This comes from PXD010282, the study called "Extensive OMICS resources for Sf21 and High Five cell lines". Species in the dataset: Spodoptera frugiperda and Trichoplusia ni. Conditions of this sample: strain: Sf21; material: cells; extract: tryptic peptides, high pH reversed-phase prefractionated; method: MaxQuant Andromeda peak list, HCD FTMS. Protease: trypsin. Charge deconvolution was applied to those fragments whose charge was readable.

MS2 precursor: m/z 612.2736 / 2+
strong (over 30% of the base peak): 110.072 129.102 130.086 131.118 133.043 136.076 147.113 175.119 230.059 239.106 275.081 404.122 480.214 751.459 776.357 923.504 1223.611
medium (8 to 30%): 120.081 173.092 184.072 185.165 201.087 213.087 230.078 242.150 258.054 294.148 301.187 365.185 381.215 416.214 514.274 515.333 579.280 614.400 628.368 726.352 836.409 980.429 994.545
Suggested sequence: C[Carbamidomethyl]NEQLVDAM[Oxidation]K
Estimated probability: 99%
PTMs: carbamidomethylation on C1 and oxidation on M9; Calculated monoisotopic mass: 1222.5322 Da; Share of listed intensity explained: 42%; Cleavages seen: 7 of 9; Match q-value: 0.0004; Taxon: Spodoptera frugiperda; Order taken from the database: C1-N2, Q4-L5
Peak identities:
129.102  y1-H2O
130.086  y1-NH3
133.043  a1
147.113  y1
258.054  b2-NH3
275.081  b2
294.148  y2
301.187  y3-CH4SO
365.185  y3
404.122  b3
416.214  y4-CH4SO
480.214  y4
579.280  y5
628.368  y6-CH4SO